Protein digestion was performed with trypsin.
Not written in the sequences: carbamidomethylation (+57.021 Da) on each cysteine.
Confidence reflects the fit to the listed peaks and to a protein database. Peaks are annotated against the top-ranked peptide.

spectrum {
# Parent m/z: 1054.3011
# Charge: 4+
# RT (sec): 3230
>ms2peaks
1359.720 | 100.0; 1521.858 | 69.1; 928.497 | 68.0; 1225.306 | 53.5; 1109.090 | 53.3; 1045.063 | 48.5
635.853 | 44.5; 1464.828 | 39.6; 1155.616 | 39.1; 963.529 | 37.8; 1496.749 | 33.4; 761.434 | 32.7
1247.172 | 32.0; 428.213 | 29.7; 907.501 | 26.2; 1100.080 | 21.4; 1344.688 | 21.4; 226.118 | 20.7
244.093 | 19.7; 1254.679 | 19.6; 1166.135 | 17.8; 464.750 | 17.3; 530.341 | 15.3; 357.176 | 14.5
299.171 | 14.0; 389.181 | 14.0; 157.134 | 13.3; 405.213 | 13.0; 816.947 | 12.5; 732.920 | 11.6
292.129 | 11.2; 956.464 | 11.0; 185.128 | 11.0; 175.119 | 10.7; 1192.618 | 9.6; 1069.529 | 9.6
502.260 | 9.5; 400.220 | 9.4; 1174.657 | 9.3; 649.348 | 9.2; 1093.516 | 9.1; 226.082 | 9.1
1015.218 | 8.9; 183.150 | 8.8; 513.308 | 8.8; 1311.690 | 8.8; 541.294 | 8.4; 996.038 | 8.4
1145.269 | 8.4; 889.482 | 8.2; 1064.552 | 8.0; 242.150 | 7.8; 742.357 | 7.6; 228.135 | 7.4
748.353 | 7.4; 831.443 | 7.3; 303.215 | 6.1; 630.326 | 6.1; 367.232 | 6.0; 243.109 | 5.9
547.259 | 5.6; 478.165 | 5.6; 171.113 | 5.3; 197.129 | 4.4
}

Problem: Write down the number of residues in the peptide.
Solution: 34 residues.

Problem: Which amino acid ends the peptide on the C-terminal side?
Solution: Arginine (R).

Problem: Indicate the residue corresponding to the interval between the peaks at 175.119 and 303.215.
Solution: Delta = 128.096; match: lysine (K) (residue mass 128.095).

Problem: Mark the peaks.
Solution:
| m/z | ion |
|---|---|
| 175.119 | y1 |
| 303.215 | y2 |
| 530.341 | y4 |
| 831.443 | y6 |
| 928.497 | y7 |
| 464.750 | y7^2 |
| 1155.616 | y9 |
| 1254.679 | y10 |
| 1464.828 | y12 |
| 732.920 | y12^2 |
| 1521.858 | y13 |
| 761.434 | y13^2 |
| 963.529 | y16^2 |
| 1045.063 | y17^2 |
| 1109.090 | y18^2 |
| 1247.172 | y20^2 |
| 1359.720 | y22^2 |
| 1225.306 | y29^3 |
| 185.128 | b2 |
| 299.171 | b3 |
| 428.213 | b4 |
| 541.294 | b5 |
| 1093.516 | b9 |
| 1496.749 | b12 |
| 513.308 | y4-NH3 |
| 816.947 | y14-NH3^2 |
| 1100.080 | y18-H2O^2 |
| 1192.618 | b19-H2O^2 |
| 157.134 | a2 |
| 400.220 | a4 |
| 226.082 | internal-NE-H2O |
| 226.118 | internal-PQ |
| 228.135 | internal-LN |
| 242.150 | internal-LQ |
| 243.109 | internal-NQ |
| 244.093 | internal-NE |
| 292.129 | internal-YQ |
| 357.176 | internal-LNE |
| 367.232 | internal-GPIV |
| 389.181 | internal-PQY |
| 405.213 | internal-QYL |
| 630.326 | internal-PQYLQ |

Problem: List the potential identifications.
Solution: ALNEINQFYQKFPQYLQYLYQGPIVLNPWDQVKR (confident)